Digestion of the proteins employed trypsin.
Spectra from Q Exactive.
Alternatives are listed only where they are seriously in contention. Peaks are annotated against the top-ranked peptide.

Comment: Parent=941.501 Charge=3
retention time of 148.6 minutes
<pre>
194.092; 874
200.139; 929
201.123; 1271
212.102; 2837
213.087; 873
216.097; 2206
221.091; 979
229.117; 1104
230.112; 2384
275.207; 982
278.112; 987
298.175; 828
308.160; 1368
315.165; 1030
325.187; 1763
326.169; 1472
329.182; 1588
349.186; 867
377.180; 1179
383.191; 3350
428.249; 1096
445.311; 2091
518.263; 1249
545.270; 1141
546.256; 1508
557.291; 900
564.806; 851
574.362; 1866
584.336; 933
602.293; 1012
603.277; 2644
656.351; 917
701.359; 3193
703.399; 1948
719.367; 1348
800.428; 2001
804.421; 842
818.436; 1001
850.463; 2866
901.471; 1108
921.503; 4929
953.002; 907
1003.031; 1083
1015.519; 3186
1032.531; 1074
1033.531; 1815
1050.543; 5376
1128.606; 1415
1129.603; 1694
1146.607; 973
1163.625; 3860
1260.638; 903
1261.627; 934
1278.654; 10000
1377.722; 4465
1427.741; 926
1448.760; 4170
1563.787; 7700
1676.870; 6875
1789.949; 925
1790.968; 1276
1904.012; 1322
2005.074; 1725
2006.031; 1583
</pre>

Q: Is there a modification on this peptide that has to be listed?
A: The answer is no.

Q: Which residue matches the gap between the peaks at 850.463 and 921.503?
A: The interval measures 71.040 and matches alanine (A), residue mass 71.037.

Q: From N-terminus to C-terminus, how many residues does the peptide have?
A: Peptide length = 26 residues.

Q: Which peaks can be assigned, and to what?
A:
275.207  y2 +KK
445.311  y4 +GL
574.362  y5 +E
703.399  y6 +E
850.463  y7 +F
921.503  y8 +A
1050.543  y9 +E
1163.625  y10 +I
1278.654  y11 +D
1377.722  y12 +V
1448.760  y13 +A
1563.787  y14 +D
1676.870  y15 +L
1789.949  y16 +I
1904.012  y17 +N
1003.031  y18^2 +T
230.112  b2 +QT
719.367  b7
818.436  b8 +V
1033.531  b10 +TN
1146.607  b11 +I
1032.531  y9-18
1260.638  y11-18
1261.627  y11-17
212.102  b2-18
213.087  b2-17
325.187  b3-18
326.169  b3-17
383.191  b4-17
545.270  b5-18
546.256  b5-17
602.293  b6-18
603.277  b6-17
701.359  b7-18
800.428  b8-18
901.471  b9-18
1015.519  b10-18
1128.606  b11-18
1427.741  b14-18
201.123  internal VT
216.097  internal TN
221.091  internal GY
229.117  internal LD
278.112  internal GYG
315.165  internal VTN
329.182  internal TNI
377.180  internal GYGV
428.249  internal VTNI
1129.603  b11-18 M+1

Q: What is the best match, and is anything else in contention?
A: QTIGYGVVTNILDAVDIEAFEEGLKK (prob. 99%)

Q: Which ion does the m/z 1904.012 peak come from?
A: What appears at m/z 1904.012 is y17, namely the last 17 residues (NILDAVDIEAFEEGLKK), charge 1+.

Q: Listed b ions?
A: b2, b7, b8, b10 and b11.

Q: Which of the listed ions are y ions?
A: y2, y4, y5, y6, y7, y8, y9, y10, y11, y12, y13, y14, y15, y16, y17 and y18.

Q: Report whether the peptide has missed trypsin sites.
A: 1 found, after K25.